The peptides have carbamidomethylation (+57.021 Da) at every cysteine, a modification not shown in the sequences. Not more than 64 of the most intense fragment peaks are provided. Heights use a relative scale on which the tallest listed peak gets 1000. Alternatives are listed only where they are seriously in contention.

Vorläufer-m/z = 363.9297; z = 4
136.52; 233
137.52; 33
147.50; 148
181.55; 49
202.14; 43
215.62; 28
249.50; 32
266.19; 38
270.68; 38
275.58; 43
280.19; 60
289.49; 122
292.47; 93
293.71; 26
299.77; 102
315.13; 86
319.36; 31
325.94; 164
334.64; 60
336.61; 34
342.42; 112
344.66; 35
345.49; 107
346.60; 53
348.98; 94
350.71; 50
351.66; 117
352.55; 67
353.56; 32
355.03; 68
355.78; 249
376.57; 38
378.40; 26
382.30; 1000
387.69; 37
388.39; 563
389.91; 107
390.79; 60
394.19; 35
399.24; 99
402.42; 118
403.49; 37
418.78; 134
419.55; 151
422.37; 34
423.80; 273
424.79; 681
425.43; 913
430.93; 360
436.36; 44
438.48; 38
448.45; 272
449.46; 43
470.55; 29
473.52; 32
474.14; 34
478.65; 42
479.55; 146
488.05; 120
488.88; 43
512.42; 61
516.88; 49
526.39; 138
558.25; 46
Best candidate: YQEHVEQHINR
ID confidence: 98%
Mods: none
Molecular formula: C62H93N21O20
Mass error: -0.6 ppm
Bond coverage: 3 of 10
Precursor neutral mass: 1451.690 Da
Fragment matches:
430.93 → y10 3+
448.45 → y7 2+
526.39 → b8 2+
402.42 → y3
558.25 → b4
403.49 → y3 13C

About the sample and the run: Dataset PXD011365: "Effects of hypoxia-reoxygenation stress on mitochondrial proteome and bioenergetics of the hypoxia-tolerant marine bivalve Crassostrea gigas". The sample originates from Magallana gigas. Recorded for this sample: material: gill mitochondria; extract: phosphoprotein-enriched mitochondrial proteins. The proteins were cleaved with trypsin. The fragment scans are low resolution (about ±0.5 m/z).